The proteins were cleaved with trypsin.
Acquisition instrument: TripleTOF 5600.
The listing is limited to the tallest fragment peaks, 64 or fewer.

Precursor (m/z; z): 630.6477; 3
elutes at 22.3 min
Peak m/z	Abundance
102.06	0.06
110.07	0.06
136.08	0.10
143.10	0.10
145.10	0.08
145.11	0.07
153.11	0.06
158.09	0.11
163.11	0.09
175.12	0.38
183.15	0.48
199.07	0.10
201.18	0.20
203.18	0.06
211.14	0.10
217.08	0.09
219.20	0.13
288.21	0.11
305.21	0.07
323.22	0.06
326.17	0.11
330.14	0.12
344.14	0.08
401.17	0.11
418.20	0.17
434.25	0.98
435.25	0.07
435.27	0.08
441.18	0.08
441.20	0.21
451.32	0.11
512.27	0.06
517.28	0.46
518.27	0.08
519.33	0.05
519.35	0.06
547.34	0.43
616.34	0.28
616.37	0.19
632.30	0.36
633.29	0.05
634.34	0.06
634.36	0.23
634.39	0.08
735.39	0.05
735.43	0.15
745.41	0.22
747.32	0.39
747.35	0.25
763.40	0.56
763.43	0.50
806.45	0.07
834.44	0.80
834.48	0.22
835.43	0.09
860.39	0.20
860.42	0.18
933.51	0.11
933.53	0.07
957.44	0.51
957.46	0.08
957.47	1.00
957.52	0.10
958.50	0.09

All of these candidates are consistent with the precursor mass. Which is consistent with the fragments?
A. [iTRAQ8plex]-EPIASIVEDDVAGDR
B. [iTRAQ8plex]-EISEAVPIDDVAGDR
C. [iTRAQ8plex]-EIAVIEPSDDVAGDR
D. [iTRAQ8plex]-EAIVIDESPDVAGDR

[iTRAQ8plex]-EISEAVPIDDVAGDR (B). Matched b and y ions per candidate: 6 for A, 13 for B, 7 for C and 5 for D.

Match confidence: confident
Fragment matches: 102.06 (imm E), 158.09 (y1-NH3), 175.12 (y1), 183.15 (int(PI-CO)), 211.14 (int(PI)), 305.21 (tag ion), 330.14 (y3-NH3), 344.14 (int(IDD)), 401.17 (y4-NH3), 418.20 (y4), 434.25 (b1), 441.20 (int(PIDD)), 517.28 (y5), 519.35 (a2), 547.34 (b2), 616.37 (b3-H2O), 632.30 (y6), 634.36 (b3), 745.41 (b4-H2O), 747.32 (y7), 763.40 (b4), 806.45 (a5), 834.44 (b5), 860.42 (y8), 933.53 (b6), 957.46 (y9)